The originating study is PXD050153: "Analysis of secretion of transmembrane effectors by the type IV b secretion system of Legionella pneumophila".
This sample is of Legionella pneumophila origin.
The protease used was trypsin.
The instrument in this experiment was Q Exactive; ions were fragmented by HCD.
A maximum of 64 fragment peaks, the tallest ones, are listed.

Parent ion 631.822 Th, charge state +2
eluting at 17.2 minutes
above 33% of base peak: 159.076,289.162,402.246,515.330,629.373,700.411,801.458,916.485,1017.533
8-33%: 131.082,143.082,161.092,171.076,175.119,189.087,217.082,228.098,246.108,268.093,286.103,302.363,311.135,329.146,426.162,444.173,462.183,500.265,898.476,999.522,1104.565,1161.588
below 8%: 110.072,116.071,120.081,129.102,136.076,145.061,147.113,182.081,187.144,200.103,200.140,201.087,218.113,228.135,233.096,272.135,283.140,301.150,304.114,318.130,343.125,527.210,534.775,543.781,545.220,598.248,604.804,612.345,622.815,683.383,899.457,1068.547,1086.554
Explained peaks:
a2: 131.082
int. GS: 145.061
b2: 159.076
int. ST-CO: 161.092
int. ST-H2O: 171.076
y1: 175.119
int. ST: 189.087
int. NL-CO: 200.140
int. TD: 217.082
a3: 218.113
b3-H2O: 228.098
int. NL: 228.135
b3: 246.108
y2-NH3: 272.135
int. STD-H2O: 286.103
y2: 289.162
int. STD: 304.114
int. TDT: 318.130
b4-H2O: 329.146
y3: 402.246
b5-H2O: 444.173
b5: 462.183
y9-H2O++: 500.265
y4: 515.330
y10-H2O++: 543.781
b6-H2O: 545.220
y5-NH3: 612.345
p-H2O++: 622.815
y5: 629.373
y6-NH3: 683.383
y6: 700.411
y7: 801.458
y8-H2O: 898.476
y8-NH3: 899.457
y8: 916.485
y9-H2O: 999.522
y9: 1017.533
y10-H2O: 1086.554
y10: 1104.565
y11: 1161.588
Peptide call: TGSTDTANLINR
How sure: 0.99
Also possible: none
Modified residues: none
Elemental formula: C50H87N17O21
Calculated mass: 1261.6262 Da
Matched intensity: 85%
Bonds covered: 11 of 11
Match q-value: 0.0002
Cleavage: one end was not made by the enzyme
Order not shown by the fragments: none